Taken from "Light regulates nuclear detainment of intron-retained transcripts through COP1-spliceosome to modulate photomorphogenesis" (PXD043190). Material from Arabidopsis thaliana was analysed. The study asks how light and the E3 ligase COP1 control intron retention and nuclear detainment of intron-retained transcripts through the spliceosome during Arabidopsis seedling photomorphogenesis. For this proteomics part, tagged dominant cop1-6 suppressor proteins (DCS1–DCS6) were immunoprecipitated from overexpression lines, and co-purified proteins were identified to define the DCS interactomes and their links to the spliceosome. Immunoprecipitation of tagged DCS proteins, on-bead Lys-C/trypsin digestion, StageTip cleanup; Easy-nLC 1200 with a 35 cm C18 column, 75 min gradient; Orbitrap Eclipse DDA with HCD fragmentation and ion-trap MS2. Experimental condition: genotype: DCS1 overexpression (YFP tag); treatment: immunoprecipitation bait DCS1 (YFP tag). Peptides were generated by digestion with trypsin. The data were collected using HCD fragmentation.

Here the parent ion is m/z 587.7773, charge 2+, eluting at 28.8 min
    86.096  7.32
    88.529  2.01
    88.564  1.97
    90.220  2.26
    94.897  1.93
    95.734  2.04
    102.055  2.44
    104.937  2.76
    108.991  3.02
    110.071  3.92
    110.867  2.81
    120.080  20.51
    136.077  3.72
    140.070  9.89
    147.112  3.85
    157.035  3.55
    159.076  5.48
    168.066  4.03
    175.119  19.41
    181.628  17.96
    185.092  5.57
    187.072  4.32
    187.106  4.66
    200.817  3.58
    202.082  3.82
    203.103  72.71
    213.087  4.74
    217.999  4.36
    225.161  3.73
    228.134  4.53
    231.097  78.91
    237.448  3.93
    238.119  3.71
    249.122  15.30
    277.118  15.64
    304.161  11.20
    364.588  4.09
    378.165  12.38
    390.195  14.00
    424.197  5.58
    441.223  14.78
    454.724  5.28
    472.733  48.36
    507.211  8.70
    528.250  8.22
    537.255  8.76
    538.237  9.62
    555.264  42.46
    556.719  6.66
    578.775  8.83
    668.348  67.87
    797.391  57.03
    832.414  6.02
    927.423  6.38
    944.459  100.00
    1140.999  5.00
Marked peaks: y1 at 175.12 | y2 at 304.16 | y3 at 441.22 | y4 at 555.26 | y5 at 668.35 | y6 at 797.39 | y7 at 944.46 | y7++ at 472.73 | y8++ at 537.26 | b2 at 231.10 | b3 at 378.17 | b4 at 507.21 | y3-NH3 at 424.20 | y4-NH3 at 538.24 | y6-H2O++ at 390.20 | y8-H2O++ at 528.25 | b2-H2O at 213.09 | a2 at 203.10 | precursor-H2O++ at 578.78 | int LN at 228.13 | int EF-CO at 249.12 | int EF at 277.12 | immonium L/I at 86.10 | immonium E at 102.06 | immonium H at 110.07 | immonium F at 120.08
Suggested sequence: TEFELNHER
Confidence in the match: high, 99%
Precursor mass error: -1.2 ppm
Backbone bonds with an ion: 8 of 8
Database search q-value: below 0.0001